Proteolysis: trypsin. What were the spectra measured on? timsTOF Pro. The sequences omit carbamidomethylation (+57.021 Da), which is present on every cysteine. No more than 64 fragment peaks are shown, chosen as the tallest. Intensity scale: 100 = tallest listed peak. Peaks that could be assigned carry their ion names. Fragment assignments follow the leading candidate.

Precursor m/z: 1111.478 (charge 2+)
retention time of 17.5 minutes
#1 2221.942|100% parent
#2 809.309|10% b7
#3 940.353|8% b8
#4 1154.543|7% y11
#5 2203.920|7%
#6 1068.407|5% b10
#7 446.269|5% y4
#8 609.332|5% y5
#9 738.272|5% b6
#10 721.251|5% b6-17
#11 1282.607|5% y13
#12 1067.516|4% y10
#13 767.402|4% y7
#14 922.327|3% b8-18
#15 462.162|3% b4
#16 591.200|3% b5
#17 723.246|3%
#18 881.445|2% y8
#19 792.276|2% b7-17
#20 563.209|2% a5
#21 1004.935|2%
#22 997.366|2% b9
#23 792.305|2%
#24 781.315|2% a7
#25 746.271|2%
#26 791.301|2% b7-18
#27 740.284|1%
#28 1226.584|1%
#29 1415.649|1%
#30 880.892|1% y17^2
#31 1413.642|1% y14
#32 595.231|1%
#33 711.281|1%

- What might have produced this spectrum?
  TNMDEFAMGASGENSAYGITR
Confidence: 0.99
Competing matches: n/a

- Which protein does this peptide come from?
  Glutamyl-tRNA(Gln) amidotransferase subunit A (gatA, B2UMP4), residues 114 to 134.

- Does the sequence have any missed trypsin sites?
  There are none.